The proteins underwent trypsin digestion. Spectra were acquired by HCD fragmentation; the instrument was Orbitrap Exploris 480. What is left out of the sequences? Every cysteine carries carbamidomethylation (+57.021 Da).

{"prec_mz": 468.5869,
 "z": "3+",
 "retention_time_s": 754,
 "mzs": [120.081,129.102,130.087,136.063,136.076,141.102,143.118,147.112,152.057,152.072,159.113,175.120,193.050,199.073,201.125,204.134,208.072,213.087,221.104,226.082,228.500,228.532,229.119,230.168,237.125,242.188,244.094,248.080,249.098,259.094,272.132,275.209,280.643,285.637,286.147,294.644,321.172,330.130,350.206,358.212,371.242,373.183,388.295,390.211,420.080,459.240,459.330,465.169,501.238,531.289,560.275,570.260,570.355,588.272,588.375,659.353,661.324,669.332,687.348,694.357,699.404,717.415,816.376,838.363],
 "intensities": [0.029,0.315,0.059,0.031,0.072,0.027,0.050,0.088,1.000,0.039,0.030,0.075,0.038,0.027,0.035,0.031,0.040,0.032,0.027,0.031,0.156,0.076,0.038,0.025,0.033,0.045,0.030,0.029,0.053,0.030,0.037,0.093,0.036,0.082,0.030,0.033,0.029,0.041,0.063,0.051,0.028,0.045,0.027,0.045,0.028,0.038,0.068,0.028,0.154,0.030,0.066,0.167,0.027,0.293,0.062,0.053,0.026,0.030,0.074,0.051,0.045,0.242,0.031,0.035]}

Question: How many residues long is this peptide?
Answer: 12 residues in total.

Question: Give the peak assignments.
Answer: {"147.112": "y1+ +K", "275.209": "y2+ +K", "388.295": "y3+ +L", "459.330": "y4+ +A", "230.168": "y4++", "588.375": "y5+ +E", "717.415": "y6+ +E", "286.147": "b2+ +RE", "373.183": "b3+ +S", "501.238": "b4+ +Q", "588.272": "b5+ +S", "294.644": "b5++", "687.348": "b6+ +V", "816.376": "b7+ +E", "129.102": "y1-H2O+", "130.087": "y1-NH3+", "570.355": "y5-H2O+", "699.404": "y6-H2O+", "350.206": "y6-H2O++", "570.260": "b5-H2O+", "285.637": "b5-H2O++", "669.332": "b6-H2O+", "560.275": "a5+", "330.130": "internal EEA"}

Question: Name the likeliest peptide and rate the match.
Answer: RESQSVEEALKK (prob. 0.99)